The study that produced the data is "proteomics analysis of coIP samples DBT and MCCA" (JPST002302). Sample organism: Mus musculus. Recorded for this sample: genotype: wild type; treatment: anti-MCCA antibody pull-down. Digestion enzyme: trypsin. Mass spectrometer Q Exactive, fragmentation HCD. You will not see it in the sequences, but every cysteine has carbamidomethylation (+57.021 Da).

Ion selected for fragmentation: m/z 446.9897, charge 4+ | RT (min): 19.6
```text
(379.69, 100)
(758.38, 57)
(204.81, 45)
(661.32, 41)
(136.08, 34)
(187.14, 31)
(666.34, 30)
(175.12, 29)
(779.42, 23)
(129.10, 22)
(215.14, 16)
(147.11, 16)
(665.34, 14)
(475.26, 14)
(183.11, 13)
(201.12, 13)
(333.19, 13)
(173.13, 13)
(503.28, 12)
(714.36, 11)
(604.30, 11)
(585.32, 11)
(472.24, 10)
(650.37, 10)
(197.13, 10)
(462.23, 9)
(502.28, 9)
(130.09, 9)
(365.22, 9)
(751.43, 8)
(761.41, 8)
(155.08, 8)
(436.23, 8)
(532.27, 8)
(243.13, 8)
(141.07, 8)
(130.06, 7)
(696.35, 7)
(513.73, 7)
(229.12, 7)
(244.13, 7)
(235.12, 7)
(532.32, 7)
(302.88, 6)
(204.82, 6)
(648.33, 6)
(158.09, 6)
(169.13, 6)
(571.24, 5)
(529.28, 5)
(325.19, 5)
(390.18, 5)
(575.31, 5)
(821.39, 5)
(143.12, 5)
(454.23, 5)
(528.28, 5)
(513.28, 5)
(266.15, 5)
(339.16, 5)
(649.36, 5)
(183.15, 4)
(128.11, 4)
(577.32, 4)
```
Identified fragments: 158.09 -> y1-NH3; 175.12 -> y1; 244.13 -> b2; 325.19 -> b3-H2O; 379.69 -> y7 2+; 436.23 -> y8 2+; 454.23 -> b4-H2O; 472.24 -> b4; 475.26 -> y4; 585.32 -> b5; 604.30 -> y5; 661.32 -> y6; 696.35 -> b6-H2O; 714.36 -> b6; 758.38 -> y7
Assignment: DKVELEVTLPGEGKDR (prob. 99%)
Modifications: none | Precursor mass error: -1.1 ppm | Explained intensity: 38% | Bond coverage: 10 of 15 | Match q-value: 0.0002 | Species: Mus musculus | Order taken from the database: D1-K2, V3-E4, V7-T8, G13-D15